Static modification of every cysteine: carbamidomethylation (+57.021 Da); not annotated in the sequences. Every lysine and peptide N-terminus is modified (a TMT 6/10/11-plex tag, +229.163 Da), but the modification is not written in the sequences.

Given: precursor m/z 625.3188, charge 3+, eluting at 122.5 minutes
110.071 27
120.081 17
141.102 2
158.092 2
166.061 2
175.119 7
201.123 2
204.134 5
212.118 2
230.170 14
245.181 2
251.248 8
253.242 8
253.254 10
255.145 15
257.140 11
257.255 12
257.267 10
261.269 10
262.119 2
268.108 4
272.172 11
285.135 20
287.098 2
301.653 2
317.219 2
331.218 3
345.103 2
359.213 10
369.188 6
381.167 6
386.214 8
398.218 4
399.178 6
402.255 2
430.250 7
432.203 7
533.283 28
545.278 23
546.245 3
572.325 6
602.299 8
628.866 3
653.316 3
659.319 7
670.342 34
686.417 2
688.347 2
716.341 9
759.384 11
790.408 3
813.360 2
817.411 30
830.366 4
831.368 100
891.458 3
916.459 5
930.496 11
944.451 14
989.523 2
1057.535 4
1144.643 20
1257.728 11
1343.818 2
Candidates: {"EADGGGDILFHFNPR": 0.99}
Mods: only the fixed ones
Molecular formula: C81[13C]4H125N22[15N]O25
Precursor error: +1.3 ppm
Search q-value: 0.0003
Marked peaks:
110.071 27 immonium H
120.081 17 immonium F
141.102 2 unassigned
158.092 2 y1-NH3+
166.061 2 unassigned
175.119 7 y1+
201.123 2 unassigned
204.134 5 unassigned
212.118 2 unassigned
230.170 14 intact tag
245.181 2 unassigned
251.248 8 unassigned
253.242 8 unassigned
253.254 10 unassigned
255.145 15 y2-NH3+
257.140 11 FH-CO internal
257.255 12 unassigned
257.267 10 unassigned
261.269 10 unassigned
262.119 2 FN internal
268.108 4 unassigned
272.172 11 y2+
285.135 20 FH internal
287.098 2 DGGG internal
301.653 2 unassigned
317.219 2 unassigned
331.218 3 a1+
345.103 2 unassigned
359.213 10 b1+
369.188 6 y3-NH3+
381.167 6 unassigned
386.214 8 y3+
398.218 4 LFH internal
399.178 6 HFN internal
402.255 2 a2+
430.250 7 b2+
432.203 7 FHF internal
533.283 28 y4+
545.278 23 b3+
546.245 3 FHFN internal
572.325 6 unassigned
602.299 8 b4+
628.866 3 unassigned
653.316 3 y5-NH3+
659.319 7 b5+
670.342 34 y5+
686.417 2 unassigned
688.347 2 a6+
716.341 9 b6+
759.384 11 unassigned
790.408 3 unassigned
813.360 2 b7-H2O+
817.411 30 y6+
830.366 4 unassigned
831.368 100 b7+
891.458 3 unassigned
916.459 5 a8+
930.496 11 y7+
944.451 14 b8+
989.523 2 unassigned
1057.535 4 b9+
1144.643 20 unassigned
1257.728 11 unassigned
1343.818 2 unassigned

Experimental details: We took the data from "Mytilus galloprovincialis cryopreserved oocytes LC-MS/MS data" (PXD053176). Species sampled: Mytilus galloprovincialis. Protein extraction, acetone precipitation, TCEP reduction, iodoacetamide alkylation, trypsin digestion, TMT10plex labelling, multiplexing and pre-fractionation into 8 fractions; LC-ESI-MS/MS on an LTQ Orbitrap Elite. Sample details: material: oocytes; multiplexed conditions: seawater control, DMSO 1.5 M, ethylene glycol 1.5 M, each cryoprotectant with flash freezing or monitored slow freezing; fraction: 4. The digesting enzyme was trypsin. Measured on LTQ Orbitrap Elite.